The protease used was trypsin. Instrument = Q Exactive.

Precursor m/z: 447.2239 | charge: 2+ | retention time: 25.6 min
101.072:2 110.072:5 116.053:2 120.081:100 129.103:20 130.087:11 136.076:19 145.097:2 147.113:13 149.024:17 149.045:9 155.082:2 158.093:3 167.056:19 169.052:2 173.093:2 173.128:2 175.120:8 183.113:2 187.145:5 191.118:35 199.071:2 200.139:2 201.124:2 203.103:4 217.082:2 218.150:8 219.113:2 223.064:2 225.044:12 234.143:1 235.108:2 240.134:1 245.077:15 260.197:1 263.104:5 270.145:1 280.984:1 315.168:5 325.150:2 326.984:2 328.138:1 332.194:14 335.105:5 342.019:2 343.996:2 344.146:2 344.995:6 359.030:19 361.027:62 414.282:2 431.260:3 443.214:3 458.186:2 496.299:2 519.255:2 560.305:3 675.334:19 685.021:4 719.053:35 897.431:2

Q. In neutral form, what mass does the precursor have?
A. 892.433 Da, obtained as 2 × (m/z − 1.00728).

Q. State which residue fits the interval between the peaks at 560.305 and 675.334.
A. gap=115.029; residue=aspartate (D); residue mass=115.027

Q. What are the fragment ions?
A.
147.113 → y1 +K
218.150 → y2 +A
332.194 → y3 +N
431.260 → y4 +V
560.305 → y5 +E
675.334 → y6 +D
219.113 → b2 +AF
129.103 → y1-H2O
130.087 → y1-NH3
200.139 → y2-H2O
201.124 → y2-NH3
315.168 → y3-NH3
191.118 → a2
344.146 → int DEV
458.186 → int DEVN
120.081 → immonium F

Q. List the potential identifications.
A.
1. AFDEVNAK - 0.99

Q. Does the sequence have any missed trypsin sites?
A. The peptide contains none.

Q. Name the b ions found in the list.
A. b2.